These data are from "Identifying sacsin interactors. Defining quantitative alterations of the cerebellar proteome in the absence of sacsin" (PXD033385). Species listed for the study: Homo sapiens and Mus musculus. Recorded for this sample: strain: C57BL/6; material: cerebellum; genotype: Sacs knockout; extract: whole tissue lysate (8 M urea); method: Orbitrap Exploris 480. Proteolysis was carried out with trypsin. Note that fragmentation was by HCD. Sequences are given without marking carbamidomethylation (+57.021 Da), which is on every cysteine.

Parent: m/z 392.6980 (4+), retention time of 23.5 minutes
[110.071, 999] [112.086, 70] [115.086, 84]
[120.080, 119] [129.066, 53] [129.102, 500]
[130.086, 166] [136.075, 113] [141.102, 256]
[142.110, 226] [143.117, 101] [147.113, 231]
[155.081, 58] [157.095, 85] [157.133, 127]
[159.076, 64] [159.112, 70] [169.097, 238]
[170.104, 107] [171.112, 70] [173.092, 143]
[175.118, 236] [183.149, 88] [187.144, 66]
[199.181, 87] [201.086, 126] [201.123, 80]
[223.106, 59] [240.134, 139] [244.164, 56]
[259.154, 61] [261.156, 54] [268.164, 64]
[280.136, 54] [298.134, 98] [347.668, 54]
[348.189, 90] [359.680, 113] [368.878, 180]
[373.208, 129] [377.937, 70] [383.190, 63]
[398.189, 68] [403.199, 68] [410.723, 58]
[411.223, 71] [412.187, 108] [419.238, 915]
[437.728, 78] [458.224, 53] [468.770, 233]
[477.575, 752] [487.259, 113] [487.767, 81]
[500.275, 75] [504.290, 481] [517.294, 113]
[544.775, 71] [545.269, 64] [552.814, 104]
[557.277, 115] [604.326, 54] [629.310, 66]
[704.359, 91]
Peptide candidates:
  HGERDVEVERWR (0.99)
PTMs: none; Molecular formula: C66H102N24O21; Calculated monoisotopic mass: 1566.7651 Da; Precursor mass error: -1.4 ppm; Matched intensity: 32%; Bond coverage: 8 of 11; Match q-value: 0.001; Precursor neutral mass: 1566.763 Da; Residues the ladder does not order: G2-R4, V8-E9
Ion assignments: y1 = 175.118, y3 = 517.294, y3^2+ = 259.154, y5^2+ = 373.208, y6^2+ = 437.728, y7^2+ = 487.259, y8^2+ = 544.775, y11^3+ = 477.575, b5^2+ = 298.134, b6^2+ = 347.668, b7^2+ = 412.187, b10^3+ = 403.199, y3-NH3 = 500.275, y4-NH3 = 629.310, immonium H = 110.071, immonium R-NH3 = 112.086